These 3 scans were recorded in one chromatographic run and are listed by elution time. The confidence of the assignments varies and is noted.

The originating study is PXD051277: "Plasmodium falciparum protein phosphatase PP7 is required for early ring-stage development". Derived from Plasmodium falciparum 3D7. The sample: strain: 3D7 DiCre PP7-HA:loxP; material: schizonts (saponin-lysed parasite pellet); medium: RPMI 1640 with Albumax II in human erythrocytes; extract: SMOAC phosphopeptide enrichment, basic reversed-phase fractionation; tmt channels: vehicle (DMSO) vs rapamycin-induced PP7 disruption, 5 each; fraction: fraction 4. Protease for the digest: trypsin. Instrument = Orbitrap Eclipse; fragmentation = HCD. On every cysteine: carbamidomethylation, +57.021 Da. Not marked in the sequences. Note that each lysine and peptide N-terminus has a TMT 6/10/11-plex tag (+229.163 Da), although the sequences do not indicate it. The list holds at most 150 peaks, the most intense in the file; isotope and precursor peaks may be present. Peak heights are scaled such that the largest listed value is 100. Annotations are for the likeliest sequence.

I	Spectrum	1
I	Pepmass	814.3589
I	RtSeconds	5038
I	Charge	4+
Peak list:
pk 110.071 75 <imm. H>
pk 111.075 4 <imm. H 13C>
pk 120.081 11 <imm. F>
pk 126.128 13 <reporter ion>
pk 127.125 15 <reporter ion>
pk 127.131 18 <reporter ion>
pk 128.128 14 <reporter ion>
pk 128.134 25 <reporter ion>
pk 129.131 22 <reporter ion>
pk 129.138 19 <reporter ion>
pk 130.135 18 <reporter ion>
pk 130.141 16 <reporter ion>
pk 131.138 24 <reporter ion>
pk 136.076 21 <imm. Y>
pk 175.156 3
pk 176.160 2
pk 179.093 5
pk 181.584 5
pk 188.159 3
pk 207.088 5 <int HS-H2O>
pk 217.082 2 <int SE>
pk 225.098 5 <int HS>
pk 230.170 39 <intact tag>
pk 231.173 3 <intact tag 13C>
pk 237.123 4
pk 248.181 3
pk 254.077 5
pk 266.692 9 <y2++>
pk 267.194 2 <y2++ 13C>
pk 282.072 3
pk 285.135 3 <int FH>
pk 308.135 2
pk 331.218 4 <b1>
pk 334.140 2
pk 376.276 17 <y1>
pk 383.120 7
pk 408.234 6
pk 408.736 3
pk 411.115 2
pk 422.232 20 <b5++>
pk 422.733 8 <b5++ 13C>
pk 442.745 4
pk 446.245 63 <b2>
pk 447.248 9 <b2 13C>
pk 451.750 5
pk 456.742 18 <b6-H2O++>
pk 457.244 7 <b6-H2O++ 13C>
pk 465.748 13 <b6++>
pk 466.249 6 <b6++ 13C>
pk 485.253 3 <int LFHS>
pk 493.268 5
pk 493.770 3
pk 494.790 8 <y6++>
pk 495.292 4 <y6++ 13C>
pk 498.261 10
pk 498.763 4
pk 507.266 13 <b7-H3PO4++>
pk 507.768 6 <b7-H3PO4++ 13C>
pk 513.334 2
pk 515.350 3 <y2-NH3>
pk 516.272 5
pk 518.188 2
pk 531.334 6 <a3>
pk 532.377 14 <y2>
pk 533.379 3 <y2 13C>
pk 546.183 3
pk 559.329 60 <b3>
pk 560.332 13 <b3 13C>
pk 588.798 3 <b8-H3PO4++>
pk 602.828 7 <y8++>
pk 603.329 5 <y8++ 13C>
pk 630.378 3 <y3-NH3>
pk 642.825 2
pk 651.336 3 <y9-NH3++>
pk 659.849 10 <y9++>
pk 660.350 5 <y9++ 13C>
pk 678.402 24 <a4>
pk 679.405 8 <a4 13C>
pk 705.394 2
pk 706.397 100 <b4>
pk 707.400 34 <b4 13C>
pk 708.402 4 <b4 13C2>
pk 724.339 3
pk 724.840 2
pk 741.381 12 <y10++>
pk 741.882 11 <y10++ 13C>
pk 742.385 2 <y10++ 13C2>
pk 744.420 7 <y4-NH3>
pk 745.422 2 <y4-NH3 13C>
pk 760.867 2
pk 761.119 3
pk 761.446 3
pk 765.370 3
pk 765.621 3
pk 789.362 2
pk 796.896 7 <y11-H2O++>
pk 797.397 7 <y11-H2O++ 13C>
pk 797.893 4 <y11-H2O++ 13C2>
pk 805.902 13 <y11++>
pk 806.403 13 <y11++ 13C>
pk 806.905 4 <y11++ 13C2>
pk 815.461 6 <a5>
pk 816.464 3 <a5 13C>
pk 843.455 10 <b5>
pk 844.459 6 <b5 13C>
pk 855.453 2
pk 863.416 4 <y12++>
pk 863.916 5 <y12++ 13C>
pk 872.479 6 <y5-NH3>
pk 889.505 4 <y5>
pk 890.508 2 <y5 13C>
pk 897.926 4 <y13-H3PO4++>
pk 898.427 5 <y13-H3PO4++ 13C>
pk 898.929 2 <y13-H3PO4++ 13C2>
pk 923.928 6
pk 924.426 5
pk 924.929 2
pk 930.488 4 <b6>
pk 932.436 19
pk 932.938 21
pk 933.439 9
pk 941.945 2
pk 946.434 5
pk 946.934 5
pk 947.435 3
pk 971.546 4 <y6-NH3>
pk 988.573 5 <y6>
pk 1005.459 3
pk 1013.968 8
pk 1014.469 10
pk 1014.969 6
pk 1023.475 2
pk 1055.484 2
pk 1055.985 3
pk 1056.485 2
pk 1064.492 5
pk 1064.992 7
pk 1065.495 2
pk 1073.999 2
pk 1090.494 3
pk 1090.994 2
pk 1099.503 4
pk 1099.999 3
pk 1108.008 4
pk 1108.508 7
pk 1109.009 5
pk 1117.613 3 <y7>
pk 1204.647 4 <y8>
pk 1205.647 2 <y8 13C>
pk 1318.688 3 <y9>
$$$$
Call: TDLFHST[Phospho]YSS[Phospho]DEYNSEVQNDRK as its M+1 isotope [more likely than not, 75%] or TDLFHST[Phospho]YS[Phospho]SDEYNSEVQNDRK as its M+1 isotope [less likely, 10%] or TDLFHS[Phospho]TYSS[Phospho]DEYNSEVQNDRK as its M+1 isotope [less likely, 5%]
Protein match: Transcription elongation factor SPT6, putative (PF3D7_1406200, Q8IM32)

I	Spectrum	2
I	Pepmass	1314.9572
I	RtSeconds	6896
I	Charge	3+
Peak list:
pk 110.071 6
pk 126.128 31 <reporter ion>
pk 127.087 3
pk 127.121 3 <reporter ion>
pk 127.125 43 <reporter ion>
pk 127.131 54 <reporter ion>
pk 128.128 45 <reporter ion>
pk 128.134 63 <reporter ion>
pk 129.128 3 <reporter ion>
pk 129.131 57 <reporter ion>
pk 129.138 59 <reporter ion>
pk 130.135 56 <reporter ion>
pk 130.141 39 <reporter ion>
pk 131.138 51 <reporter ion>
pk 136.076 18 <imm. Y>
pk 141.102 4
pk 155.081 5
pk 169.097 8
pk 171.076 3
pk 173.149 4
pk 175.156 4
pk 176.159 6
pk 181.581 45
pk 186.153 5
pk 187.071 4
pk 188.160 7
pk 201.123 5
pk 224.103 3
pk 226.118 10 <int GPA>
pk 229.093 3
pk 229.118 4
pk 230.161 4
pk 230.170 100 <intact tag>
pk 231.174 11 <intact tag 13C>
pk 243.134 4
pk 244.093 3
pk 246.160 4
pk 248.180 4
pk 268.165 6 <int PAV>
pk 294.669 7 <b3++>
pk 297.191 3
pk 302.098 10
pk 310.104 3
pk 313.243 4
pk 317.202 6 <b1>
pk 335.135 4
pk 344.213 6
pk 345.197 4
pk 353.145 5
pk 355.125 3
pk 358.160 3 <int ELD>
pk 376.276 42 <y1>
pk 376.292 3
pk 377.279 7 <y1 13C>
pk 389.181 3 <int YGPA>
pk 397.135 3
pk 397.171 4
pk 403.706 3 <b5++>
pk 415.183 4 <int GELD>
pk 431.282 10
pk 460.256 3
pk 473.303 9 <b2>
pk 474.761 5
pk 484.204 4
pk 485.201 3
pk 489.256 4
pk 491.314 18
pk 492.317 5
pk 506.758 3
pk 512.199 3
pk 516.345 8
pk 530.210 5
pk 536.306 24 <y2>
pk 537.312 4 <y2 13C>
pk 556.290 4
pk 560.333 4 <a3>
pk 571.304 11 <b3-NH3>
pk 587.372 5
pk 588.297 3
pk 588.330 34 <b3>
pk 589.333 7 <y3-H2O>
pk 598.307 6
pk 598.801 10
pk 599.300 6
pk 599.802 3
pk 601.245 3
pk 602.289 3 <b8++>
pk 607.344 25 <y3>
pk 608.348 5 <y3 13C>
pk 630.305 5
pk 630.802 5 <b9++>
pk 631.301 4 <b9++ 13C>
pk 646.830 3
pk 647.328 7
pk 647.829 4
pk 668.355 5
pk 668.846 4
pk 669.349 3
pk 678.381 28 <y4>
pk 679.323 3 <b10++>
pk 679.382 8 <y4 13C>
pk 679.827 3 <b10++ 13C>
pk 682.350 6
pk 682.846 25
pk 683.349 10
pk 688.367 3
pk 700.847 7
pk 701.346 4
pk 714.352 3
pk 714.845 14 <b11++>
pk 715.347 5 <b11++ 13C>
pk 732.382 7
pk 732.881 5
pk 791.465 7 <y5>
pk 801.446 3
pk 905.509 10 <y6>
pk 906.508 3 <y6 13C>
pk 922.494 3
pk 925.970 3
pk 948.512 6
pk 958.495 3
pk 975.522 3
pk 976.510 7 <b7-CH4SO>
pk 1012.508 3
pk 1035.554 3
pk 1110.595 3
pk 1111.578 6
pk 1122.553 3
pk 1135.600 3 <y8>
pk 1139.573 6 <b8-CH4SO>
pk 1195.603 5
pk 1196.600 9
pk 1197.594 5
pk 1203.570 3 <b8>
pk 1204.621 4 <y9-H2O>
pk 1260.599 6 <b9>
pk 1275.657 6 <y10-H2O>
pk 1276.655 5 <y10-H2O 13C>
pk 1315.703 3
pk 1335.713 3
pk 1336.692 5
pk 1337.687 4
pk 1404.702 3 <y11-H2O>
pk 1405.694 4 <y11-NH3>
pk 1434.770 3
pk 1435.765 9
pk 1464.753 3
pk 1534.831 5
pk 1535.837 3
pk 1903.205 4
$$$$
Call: SRN[Deamidated]AM[Oxidation]AYYGPAVVT[Phospho]ANGELDIEASTENIAACK as its M+1 isotope [highly likely, 90%]
Modified residues: deamidation on N3, oxidation on M5 and phosphorylation on T14; Chemical formula: C159[13C]8H268N41[15N]2O60PS2; Protein match: Glideosome associated protein with multiple membrane spans 1 (PF3D7_1323700, Q8IE80)

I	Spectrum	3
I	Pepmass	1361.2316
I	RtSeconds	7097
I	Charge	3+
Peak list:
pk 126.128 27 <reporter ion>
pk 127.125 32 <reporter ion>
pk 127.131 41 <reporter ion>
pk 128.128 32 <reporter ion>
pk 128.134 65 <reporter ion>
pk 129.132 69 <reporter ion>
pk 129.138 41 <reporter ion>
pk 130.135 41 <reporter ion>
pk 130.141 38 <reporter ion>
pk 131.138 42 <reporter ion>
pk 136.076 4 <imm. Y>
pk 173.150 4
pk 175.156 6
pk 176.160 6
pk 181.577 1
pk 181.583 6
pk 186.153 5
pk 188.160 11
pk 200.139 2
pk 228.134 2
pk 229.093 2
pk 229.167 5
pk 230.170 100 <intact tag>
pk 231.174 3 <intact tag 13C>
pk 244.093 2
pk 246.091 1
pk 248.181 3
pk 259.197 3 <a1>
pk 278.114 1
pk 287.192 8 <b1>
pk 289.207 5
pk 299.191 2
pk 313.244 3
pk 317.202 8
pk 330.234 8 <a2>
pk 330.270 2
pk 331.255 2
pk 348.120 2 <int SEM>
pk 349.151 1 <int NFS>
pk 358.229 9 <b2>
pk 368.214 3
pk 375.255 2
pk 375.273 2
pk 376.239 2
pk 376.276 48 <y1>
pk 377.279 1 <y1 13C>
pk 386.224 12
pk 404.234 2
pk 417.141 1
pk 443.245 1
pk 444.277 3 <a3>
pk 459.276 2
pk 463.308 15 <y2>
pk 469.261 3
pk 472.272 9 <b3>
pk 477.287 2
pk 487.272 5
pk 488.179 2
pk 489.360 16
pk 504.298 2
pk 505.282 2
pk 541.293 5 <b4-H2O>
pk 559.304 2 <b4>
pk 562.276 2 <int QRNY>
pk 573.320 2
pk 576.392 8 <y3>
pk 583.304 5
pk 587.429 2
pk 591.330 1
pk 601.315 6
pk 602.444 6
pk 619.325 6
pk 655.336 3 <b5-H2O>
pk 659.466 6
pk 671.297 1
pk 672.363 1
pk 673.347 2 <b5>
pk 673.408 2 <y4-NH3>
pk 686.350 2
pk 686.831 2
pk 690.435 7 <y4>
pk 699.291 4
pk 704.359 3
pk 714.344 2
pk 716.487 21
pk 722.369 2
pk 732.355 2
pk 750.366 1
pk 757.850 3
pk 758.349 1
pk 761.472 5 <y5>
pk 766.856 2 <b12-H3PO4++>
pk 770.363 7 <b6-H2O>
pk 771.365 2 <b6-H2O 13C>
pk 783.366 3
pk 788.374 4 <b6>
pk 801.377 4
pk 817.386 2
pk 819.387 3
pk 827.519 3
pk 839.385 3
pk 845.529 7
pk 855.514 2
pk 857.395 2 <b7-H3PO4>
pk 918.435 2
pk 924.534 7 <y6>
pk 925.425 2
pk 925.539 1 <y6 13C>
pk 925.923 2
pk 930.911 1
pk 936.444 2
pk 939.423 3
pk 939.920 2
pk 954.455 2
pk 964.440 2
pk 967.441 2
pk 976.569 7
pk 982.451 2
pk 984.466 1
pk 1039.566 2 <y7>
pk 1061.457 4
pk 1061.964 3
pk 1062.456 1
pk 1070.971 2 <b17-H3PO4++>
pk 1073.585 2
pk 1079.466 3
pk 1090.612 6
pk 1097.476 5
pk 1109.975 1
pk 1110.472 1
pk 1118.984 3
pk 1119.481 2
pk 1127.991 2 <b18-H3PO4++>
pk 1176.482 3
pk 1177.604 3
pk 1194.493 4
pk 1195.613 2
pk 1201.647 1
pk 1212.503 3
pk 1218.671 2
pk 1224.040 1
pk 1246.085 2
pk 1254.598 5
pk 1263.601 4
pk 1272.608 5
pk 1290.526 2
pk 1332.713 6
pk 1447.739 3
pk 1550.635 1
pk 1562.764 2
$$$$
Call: GANSNDS[Phospho]QRNYNFSEMNNINES[Phospho]S[Phospho]DYANLSK [more likely than not, 75%] or GANSNDS[Phospho]QRNYNFS[Phospho]EMNNINESS[Phospho]DYANLSK [less likely, 5%] or GANSNDS[Phospho]QRNYNFS[Phospho]EMNNINES[Phospho]SDYANLSK [less likely, 5%]
Protein match: Oocyst rupture protein 1, putative (PF3D7_1146600, Q8IHQ2)